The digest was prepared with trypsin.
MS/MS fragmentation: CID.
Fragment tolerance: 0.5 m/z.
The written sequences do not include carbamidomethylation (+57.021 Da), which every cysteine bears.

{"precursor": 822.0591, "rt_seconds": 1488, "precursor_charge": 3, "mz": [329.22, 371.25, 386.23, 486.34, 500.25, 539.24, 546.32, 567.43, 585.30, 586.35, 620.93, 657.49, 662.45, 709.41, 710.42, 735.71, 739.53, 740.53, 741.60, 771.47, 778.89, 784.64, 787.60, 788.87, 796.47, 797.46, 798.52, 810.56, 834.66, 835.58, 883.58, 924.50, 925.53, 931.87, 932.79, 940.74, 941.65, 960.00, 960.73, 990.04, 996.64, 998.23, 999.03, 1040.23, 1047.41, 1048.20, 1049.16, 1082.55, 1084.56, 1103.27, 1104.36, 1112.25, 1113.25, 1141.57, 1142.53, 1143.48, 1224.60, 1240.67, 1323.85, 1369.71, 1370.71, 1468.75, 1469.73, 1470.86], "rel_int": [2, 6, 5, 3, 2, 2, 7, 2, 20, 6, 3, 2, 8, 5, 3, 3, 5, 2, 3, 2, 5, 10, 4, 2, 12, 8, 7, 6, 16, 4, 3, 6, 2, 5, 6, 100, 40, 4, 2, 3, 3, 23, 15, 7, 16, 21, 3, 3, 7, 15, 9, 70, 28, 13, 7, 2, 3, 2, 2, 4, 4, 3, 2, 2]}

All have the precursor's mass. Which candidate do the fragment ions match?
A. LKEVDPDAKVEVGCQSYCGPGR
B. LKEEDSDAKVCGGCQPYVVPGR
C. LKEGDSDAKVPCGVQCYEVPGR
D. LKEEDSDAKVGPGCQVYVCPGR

Option A: LKEVDPDAKVEVGCQSYCGPGR. The matched b and y ions number 26 for A, 8 for B, 5 for C and 8 for D.

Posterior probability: 0.99
Assignments: [(940.74, "y17++"), (1112.25, "y20++"), (998.23, "y18++"), (585.30, "b5"), (1047.41, "y19++"), (834.66, "y15++"), (1103.27, "y20-H2O++"), (1141.57, "y10"), (796.47, "y7"), (784.64, "y21+++"), (662.45, "b12++"), (546.32, "y5"), (1142.53, "y10 isotope"), (1084.56, "y9"), (1040.23, "b18++"), (586.35, "b5 isotope"), (924.50, "y8"), (371.25, "b3"), (709.41, "y6"), (386.23, "y4"), (1369.71, "y12"), (960.00, "b17++"), (1370.71, "y12 isotope"), (996.64, "b9"), (620.93, "y11++"), (1468.75, "y13"), (1224.60, "b11"), (710.42, "y6 isotope"), (1240.67, "y11"), (1469.73, "y13 isotope"), (925.53, "y8 isotope"), (1323.85, "b12"), (329.22, "y3"), (567.43, "b5-H2O")]